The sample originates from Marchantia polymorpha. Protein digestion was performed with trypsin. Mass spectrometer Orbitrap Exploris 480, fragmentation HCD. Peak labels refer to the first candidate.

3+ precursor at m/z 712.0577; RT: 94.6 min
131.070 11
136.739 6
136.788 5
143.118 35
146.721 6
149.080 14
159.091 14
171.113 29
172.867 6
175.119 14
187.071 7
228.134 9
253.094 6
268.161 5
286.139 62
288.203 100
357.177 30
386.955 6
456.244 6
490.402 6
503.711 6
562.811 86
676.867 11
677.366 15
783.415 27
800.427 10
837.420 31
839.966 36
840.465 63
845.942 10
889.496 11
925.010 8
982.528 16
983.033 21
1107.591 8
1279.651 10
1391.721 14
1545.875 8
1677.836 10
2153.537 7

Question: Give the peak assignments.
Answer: 288.20 y2+; 562.81 y10++; 840.47 y15++ isotope; 286.14 b3+; 839.97 y15++; 143.12 a2+; 357.18 b4+; 171.11 b2+; 783.42 y14++; 983.03 y18++ isotope; 982.53 y18++; 677.37 y12++ isotope; 175.12 y1+; 676.87 y12++; 889.50 y16++; 800.43 y7+; 228.13 internal LN; 1107.59 b11+; 925.01 y17++; 187.07 internal DA; 456.24 b5+

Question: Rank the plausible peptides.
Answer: AVDAVLNVIDPARPNSVDLR
Chance of being right: 99%